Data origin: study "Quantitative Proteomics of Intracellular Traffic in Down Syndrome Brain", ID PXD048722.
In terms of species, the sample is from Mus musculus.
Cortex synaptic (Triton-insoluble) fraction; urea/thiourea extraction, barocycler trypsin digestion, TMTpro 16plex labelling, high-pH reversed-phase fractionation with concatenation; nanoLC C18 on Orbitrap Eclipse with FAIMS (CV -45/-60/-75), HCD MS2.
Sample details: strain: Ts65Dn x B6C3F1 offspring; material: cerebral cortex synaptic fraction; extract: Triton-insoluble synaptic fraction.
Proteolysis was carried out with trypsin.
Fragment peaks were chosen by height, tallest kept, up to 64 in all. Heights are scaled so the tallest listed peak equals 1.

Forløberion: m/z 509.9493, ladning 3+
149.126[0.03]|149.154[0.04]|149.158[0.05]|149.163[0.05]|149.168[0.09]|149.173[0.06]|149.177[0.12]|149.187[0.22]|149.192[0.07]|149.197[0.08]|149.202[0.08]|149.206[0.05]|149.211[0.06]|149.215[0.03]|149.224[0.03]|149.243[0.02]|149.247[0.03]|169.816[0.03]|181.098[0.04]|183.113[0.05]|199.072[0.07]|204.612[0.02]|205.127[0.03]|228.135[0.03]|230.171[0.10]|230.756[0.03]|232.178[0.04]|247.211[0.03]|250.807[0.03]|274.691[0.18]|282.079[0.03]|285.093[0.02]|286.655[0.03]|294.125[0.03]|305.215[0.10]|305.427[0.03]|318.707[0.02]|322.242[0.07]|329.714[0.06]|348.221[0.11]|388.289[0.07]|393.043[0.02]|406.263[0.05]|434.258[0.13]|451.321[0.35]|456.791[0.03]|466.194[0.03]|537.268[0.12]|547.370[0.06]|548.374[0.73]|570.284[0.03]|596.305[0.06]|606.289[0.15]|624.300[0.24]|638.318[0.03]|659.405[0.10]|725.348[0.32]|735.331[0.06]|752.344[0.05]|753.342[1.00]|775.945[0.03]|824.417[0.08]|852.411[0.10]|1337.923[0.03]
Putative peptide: [TMTpro]-ECSEVQPK[TMTpro], probability 0.99
Mods: a TMTpro tag on the N-terminus and a TMTpro tag on K8
Molecular formula: C53[13C]14H112N12[15N]4O21S
Calculated mass: 1526.8260 Da
Mass error: +0.1 ppm
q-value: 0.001
Source protein: NADH dehydrogenase [ubiquinone] 1 alpha subcomplex subunit 2 (Ndufa2, Q9CQ75)
Position in protein: 57-64
Protein's organism: Mus musculus
Explained peaks: 451.32: y1+, 548.37: y2+, 274.69: y2++, 434.26: b1+, 537.27: b2+, 624.30: b3+, 753.34: b4+, 852.41: b5+, 659.41: y3-NH3+, 606.29: b3-H2O+, 735.33: b4-H2O+, 406.26: a1+, 596.31: a3+, 725.35: a4+, 824.42: a5+, 228.14: internal VQ, 305.22: intact tag